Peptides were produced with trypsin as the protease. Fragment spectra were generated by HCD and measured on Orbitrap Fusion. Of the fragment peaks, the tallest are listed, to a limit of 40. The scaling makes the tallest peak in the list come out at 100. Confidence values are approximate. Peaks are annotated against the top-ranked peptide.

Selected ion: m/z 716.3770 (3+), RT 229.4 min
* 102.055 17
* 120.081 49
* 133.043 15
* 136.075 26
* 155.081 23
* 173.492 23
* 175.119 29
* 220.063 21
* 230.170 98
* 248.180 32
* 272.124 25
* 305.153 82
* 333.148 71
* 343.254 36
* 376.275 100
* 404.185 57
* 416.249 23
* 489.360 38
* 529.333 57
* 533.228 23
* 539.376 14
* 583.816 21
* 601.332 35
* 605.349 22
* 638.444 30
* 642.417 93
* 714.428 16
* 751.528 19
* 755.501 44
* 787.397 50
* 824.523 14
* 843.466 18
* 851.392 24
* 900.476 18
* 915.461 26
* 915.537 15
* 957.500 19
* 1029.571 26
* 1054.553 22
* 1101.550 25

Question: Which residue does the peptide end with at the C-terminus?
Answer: R, that is, arginine.

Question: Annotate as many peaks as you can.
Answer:
175.12: y1
851.39: y7
416.25: b1
529.33: b2
642.42: b3
755.50: b4
915.54: b5
1029.57: b6
601.33: y5-CH4SO
787.40: y7-CH4SO
900.48: y8-CH4SO
957.50: y9-CH4SO
1054.55: y10-CH4SO
102.06: imm(E)
133.04: imm(C(cam))
230.17: intact tag

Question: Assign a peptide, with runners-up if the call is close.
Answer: (+229.16)-WLLLC(+57.02)NPGLADTIM(+15.99)ER
Reliability: 99%